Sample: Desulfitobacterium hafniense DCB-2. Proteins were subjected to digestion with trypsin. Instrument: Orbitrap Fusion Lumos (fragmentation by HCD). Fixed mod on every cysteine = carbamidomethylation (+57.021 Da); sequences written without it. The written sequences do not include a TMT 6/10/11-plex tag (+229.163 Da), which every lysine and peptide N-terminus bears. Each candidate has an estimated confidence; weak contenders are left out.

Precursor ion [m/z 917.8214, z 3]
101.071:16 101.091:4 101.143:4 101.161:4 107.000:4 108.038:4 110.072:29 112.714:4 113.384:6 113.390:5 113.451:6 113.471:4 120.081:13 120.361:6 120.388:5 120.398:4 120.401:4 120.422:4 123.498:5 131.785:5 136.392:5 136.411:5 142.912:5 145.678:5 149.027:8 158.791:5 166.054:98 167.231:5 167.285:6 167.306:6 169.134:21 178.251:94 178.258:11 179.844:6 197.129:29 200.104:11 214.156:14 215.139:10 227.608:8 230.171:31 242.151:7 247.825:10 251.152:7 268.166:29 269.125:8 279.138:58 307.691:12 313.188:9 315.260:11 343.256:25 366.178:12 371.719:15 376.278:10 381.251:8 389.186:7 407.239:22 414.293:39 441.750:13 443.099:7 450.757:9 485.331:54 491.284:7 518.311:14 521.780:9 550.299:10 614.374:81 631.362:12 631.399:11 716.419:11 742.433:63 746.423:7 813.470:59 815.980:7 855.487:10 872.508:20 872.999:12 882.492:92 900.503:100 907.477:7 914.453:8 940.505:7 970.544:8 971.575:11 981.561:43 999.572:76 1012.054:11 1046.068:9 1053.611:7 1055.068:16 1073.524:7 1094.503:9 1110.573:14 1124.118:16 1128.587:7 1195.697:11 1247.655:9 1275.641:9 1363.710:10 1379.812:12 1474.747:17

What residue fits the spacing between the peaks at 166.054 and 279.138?
The residue mass of leucine or isoleucine (L/I) is 113.084, which matches the gap of 113.084.

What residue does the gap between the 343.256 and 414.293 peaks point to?
Here the gap is 71.037, a match for alanine (A) with its residue mass of 71.037.

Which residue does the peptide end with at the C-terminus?
That is methionine (M).

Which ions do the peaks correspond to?
y1 = 166.054, y2 = 279.138, b1 = 343.256, b2 = 414.293, b3 = 485.331, b4 = 614.374, b5 = 742.433, b6 = 813.470, b7 = 900.503, b8 = 999.572, b10 = 1195.697, b12 = 1379.812, b15²⁺ = 872.999, y2-CH4SO = 215.139, y3-H2O = 389.186, b7-H2O = 882.492, b8-H2O = 981.561, b18-NH3²⁺ = 1012.054, b19-H2O²⁺ = 1055.068, a1 = 315.260, a7 = 872.508, a8 = 971.575, VP-CO internal = 169.134, VP internal = 197.129, QA internal = 200.104, QI-CO internal = 214.156, QI internal = 242.151, LH internal = 251.152, PVA internal = 268.166, AQI internal = 313.188, HLD internal = 366.178, PVAL internal = 381.251, PVALH internal = 518.311, PVALHL internal = 631.399, imm. Q = 101.071, imm. H = 110.072, imm. F = 120.081, whole tag = 230.171

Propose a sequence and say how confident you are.
LAAEQASVPVALHLDHGTSFAQIM(ox) (prob. 99%)

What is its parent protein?
Fructose-1,6-bisphosphate aldolase, class II (Dhaf_4839, B8FZ82), residues 68 to 91.

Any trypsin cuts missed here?
No site was missed.

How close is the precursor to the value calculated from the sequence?
The expected m/z is 917.8161, making the error +5.8 ppm.